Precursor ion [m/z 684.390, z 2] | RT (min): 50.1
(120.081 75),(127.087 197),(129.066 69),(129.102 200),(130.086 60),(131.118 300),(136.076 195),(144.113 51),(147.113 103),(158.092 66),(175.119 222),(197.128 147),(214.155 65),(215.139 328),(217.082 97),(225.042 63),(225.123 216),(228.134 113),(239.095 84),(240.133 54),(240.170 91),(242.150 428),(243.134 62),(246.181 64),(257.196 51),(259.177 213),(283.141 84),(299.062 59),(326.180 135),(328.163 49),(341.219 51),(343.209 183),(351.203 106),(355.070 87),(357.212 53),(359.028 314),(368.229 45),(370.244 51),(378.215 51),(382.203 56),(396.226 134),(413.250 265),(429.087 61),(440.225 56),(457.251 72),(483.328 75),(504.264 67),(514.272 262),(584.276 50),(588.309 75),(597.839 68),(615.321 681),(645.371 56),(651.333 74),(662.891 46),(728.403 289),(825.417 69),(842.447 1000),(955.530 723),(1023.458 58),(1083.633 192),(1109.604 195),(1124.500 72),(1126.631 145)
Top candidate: LQK(+43.01)INITGNPAR
Reliability: 90%
Elemental formula: C58H102N20O18 | Theoretical neutral mass: 1366.7681 Da | Intensity explained: 61% | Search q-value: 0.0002 | Source protein: Uncharacterized protein (GCM10007049_31320, A0A918UVD2) | Protein positions: 452-463 | Residues the ladder does not order: L1-Q2, P10-A11
Marked peaks: 158.092 -> y1-NH3, 175.119 -> y1, 197.128 -> int. IT-H2O, 214.155 -> a2, 215.139 -> int. IT, 225.123 -> b2-NH3, 228.134 -> int. IN, 242.150 -> b2, 283.141 -> int. NPA, 326.180 -> y3-NH3, 341.219 -> int. INI, 343.209 -> y3, 368.229 -> b6-H2O++, 396.226 -> b3-NH3, 413.250 -> b3, 440.225 -> y4-NH3, 457.251 -> y4, 514.272 -> y5, 615.321 -> y6, 728.403 -> y7, 825.417 -> y8-NH3, 842.447 -> y8, 955.530 -> y9, 1109.604 -> y10-NH3, 1126.631 -> y10

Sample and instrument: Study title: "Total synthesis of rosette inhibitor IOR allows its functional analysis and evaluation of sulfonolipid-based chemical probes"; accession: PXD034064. The proteins were cleaved with trypsin.